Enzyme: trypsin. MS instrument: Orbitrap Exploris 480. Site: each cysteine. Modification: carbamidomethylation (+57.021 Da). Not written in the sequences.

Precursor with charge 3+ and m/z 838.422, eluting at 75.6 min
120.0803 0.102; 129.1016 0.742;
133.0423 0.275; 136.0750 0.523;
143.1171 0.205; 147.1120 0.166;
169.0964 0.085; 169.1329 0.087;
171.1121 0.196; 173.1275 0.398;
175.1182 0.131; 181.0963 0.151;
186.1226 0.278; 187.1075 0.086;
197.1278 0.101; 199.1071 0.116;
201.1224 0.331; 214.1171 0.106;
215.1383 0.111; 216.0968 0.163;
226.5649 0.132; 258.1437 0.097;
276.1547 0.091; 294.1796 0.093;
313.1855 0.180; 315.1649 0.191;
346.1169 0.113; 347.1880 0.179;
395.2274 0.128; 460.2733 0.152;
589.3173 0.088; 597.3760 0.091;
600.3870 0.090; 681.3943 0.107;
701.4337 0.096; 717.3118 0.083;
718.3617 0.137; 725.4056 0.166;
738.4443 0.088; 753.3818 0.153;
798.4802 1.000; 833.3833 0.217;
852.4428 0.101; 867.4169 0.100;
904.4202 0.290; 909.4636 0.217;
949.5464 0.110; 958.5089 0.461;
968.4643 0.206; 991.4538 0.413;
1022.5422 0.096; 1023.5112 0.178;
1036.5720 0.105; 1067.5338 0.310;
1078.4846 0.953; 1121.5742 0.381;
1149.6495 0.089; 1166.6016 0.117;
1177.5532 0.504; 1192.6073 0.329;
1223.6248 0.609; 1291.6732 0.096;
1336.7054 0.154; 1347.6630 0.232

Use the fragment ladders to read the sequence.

Precursor record: m/z 838.422 | charge 3+ | neutral mass 2512.244 Da.

The y series is read from the C-terminus and starts from water plus a proton (19.018):
y1 147.1120: +128.0942 = K
y2 276.1547: +129.0427 = E
y3 347.1880: +71.0333 = A
y4 460.2733: +113.0853 = L/I
y5 589.3173: +129.0440 = E
y6 718.3617: +129.0444 = E
y7 833.3833: +115.0216 = tentatively D
y8 904.4202: +71.0369 = A
y9 991.4538: +87.0336 = S
y10 1078.4846: +87.0308 = S
y11 1177.5532: +99.0686 = V
y13 1347.6630: +170.1098 = a gap that could be A + V, or G + L/I
Gap from the last y ion to MH+: 1165.59 = an unassigned stretch

Stepping through the b ions from the N-terminus, beginning from a proton (1.007):
b2 201.1224: +200.1151 = a gap that could be L/I + S, or T + V
b3 315.1649: +114.0425 = N
b(n) 968.4643: +653.2994 = an unassigned stretch
b(n) 1067.5338: +99.0695 = V
b(n) 1166.6016: +99.0678 = V
b(n) 1223.6248: +57.0232 = G
b(n) 1336.7054: +113.0806 = L/I

Partial sequence: [200.1151 Da]N[653.2994 Da]VVGLVSSA[115.0216 Da]EELAEK. Mass does not tell L from I, so L stands for either.

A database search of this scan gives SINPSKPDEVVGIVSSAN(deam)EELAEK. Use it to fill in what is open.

SI accounts for the 200.1151 gap (calc. 200.116).
PSKPDE accounts for the 653.2994 gap (calc. 653.302).
N(deam) accounts for the 115.0216 gap (calc. 115.027).
The whole peptide comes to 2512.254 Da, against 2512.244 measured.

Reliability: 0.99
Annotated peaks: 129.10 (y1-H2O), 143.12 (int. GI-CO), 147.11 (y1), 169.10 (int. VS-H2O), 171.11 (int. GI), 173.13 (a2), 187.11 (int. VS), 201.12 (b2), 258.14 (y2-H2O), 276.15 (y2), 313.19 (int. PSK), 315.16 (b3), 347.19 (y3), 460.27 (y4), 589.32 (y5), 718.36 (y6), 833.38 (y7), 904.42 (y8), 968.46 (b9), 991.45 (y9), 1067.53 (b10), 1078.48 (y10), 1166.60 (b11), 1177.55 (y11), 1223.62 (b12), 1336.71 (b13), 1347.66 (y13)